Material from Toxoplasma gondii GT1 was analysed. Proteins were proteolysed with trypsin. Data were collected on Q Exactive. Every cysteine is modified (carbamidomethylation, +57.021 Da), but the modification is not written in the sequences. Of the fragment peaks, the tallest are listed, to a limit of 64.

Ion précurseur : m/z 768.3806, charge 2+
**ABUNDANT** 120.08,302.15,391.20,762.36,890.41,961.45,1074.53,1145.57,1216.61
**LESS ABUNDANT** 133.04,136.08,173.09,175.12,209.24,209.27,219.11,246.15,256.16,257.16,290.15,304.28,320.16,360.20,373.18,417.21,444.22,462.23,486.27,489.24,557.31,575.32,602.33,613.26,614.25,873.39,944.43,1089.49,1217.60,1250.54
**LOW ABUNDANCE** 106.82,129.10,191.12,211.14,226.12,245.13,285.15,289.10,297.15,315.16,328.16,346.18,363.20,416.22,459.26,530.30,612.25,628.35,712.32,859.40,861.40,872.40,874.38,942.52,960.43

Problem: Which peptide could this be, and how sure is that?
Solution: ATFAALAQCLENAR - 90%

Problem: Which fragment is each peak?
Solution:
| m/z | ion |
|---|---|
| 120.08 | F immonium |
| 133.04 | C(cam) immonium |
| 173.09 | b2 |
| 175.12 | y1 |
| 191.12 | internal FA-CO |
| 219.11 | internal FA |
| 246.15 | y2 |
| 256.16 | internal AAL |
| 289.10 | internal QC |
| 290.15 | internal FAA |
| 302.15 | b3-H2O |
| 320.16 | b3 |
| 360.20 | y3 |
| 363.20 | a4 |
| 373.18 | b4-H2O |
| 391.20 | b4 |
| 444.22 | b5-H2O |
| 462.23 | b5 |
| 489.24 | y4 |
| 557.31 | b6-H2O |
| 575.32 | b6 |
| 602.33 | y5 |
| 628.35 | b7-H2O |
| 762.36 | y6 |
| 872.40 | y7-H2O |
| 873.39 | y7-NH3 |
| 890.41 | y7 |
| 944.43 | y8-NH3 |
| 961.45 | y8 |
| 1074.53 | y9 |
| 1145.57 | y10 |
| 1216.61 | y11 |

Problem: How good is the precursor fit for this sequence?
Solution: The m/z calculates to 768.3854, so the error is -6.2 ppm.

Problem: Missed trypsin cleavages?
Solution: Zero missed sites.

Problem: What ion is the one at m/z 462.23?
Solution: Identity of m/z 462.23: b5 - the first 5 residues (ATFAA), charge 1+.

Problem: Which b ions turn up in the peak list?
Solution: b2, b3, b4, b5 and b6.